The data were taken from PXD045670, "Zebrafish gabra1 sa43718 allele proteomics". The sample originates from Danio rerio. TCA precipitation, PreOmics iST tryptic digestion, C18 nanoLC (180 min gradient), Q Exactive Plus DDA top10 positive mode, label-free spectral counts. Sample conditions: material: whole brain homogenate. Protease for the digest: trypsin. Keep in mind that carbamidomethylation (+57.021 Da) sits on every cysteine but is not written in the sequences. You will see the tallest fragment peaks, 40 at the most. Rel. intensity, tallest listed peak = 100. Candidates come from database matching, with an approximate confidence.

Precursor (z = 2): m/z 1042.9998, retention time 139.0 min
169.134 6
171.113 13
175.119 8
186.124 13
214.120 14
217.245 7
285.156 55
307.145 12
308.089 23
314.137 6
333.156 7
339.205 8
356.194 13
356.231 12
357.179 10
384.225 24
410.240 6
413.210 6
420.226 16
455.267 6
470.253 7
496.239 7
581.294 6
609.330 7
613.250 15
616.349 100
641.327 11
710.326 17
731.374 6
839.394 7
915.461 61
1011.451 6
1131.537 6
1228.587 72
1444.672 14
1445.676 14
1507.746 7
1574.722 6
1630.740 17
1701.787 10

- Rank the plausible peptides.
  AVNVAGESEPSEPSDPVLCK
P(correct): 0.99

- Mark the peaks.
  y2 307.15
y3 420.23
y5 616.35
y6 731.37
y8 915.46
y10 1131.54
y11 1228.59
y13 1444.67
y15 1630.74
y16 1701.79
b2 171.11
b3 285.16
b4 384.23
b5 455.27
b7 641.33
b9-H2O 839.39
a4 356.23
int VN-CO 186.12
int VN 214.12
int SEP 314.14
int VAGE 357.18
int PSDPV 496.24
int PSDPVL 609.33
int PSEPSD 613.25
y13 iso1 1445.68

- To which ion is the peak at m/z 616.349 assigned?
  You are looking at y5 at m/z 616.349, which corresponds to the last 5 residues (PVLCK), charge 1+.

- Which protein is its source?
  Titin isoform X1 (ttn.2, A0AC58GHF7), residues 12697 to 12716.

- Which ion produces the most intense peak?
  The ion y5 gives the peak at m/z 616.349; it corresponds to the last 5 residues (PVLCK), charge 1+.

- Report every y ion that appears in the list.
  y2, y3, y5, y6, y8, y10, y11, y13, y15 and y16.